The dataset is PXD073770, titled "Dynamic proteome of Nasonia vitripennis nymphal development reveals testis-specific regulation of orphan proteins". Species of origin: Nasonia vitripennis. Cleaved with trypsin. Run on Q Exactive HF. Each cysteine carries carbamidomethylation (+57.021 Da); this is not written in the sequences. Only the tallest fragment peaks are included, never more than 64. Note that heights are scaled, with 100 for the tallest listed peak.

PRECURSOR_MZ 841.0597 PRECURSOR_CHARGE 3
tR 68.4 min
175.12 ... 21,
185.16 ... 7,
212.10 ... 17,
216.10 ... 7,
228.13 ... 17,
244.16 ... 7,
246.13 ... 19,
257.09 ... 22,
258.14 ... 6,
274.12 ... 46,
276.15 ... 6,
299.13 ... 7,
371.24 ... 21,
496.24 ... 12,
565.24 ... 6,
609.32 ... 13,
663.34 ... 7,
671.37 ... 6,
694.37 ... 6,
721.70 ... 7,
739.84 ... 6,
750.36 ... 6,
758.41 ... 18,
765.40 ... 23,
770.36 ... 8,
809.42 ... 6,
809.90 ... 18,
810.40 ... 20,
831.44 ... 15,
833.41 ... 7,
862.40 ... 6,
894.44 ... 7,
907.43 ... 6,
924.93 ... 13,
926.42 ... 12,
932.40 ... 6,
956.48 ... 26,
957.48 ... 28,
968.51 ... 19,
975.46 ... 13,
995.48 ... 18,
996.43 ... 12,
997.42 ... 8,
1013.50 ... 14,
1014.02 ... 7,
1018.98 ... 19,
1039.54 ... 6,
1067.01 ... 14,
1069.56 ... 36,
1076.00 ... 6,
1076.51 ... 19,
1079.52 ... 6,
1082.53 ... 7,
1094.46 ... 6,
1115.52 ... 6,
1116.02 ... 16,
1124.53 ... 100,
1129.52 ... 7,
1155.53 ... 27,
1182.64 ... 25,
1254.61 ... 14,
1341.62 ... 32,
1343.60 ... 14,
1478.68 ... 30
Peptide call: LCPNSTGAEIHSVCTEAGMFAIR
Match confidence: confident
PTMs: only the fixed ones; Calculated monoisotopic mass: 2520.1559 Da; Share of listed intensity explained: 44%; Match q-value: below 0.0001; Source protein: 26S proteasome regulatory subunit 7 (100113655, A0A7M7G840); Taxon: Nasonia vitripennis; Measured neutral mass: 2520.157 Da
Fragment matches: 175.12: y1; 212.10: int(PN); 246.13: a2; 274.12: b2; 299.13: int(PNS); 694.37: y6; 739.84: y13++; 765.40: y7; 894.44: y8; 924.93: y17++; 975.46: y18++; 995.48: y9; 1018.98: y19++; 1076.00: y20++; 1115.52: y21-H2O++; 1116.02: y21-NH3++; 1124.53: y21++; 1155.53: y10; 1341.62: y12; 1478.68: y13
Probably co-isolated: LTTNALLNDQDLPVR (2+, m/z 841.96): 371.24: y3; 956.48: y8; 1069.56: y9; 1182.64: y10